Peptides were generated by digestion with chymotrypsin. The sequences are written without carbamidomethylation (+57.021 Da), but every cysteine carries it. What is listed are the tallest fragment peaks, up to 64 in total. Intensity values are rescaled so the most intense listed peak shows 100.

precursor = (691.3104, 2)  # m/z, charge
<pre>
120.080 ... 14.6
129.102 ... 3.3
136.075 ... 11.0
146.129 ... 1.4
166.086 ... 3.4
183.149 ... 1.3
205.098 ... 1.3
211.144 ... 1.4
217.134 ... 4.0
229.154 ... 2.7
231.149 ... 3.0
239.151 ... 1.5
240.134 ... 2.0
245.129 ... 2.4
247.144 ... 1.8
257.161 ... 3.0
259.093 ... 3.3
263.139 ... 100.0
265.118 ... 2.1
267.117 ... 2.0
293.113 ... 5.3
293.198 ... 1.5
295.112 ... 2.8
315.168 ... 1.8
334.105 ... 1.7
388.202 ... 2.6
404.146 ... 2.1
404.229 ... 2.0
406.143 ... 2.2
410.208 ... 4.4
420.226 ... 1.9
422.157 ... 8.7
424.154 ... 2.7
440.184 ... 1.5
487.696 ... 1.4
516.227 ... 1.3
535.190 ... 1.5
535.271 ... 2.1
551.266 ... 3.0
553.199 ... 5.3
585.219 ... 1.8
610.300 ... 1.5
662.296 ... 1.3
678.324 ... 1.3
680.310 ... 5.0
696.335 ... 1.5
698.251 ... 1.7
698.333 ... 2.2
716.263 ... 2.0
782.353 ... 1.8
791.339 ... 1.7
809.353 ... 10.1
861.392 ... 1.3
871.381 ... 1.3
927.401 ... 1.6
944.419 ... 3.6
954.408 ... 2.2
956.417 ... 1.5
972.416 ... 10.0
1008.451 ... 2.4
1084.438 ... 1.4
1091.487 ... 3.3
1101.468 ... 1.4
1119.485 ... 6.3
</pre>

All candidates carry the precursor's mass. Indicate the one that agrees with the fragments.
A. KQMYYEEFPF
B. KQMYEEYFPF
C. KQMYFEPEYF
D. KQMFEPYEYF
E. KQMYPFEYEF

B

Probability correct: 0.99
Assigned peaks: F immonium 120.08; Y immonium 136.08; y1 166.09; b2-H2O 239.15; b2-NH3 240.13; y2-H2O 245.13; b2 257.16; internal EE 259.09; y2 263.14; internal YE-CO 265.12; internal MY-CO 267.12; internal YE 293.11; internal MY 295.11; b3 388.20; internal YEE-H2O 404.15; internal MYE-H2O 406.14; y3 410.21; internal YEE 422.16; internal MYE 424.15; internal EYF 440.18; b4 551.27; internal MYEE 553.20; internal YEEY 585.22; b5-H2O 662.30; b5 680.31; b6-H2O 791.34; b6 809.35; a7 944.42; b7-H2O 954.41; b7 972.42; a8 1091.49; b8-H2O 1101.47; b8 1119.49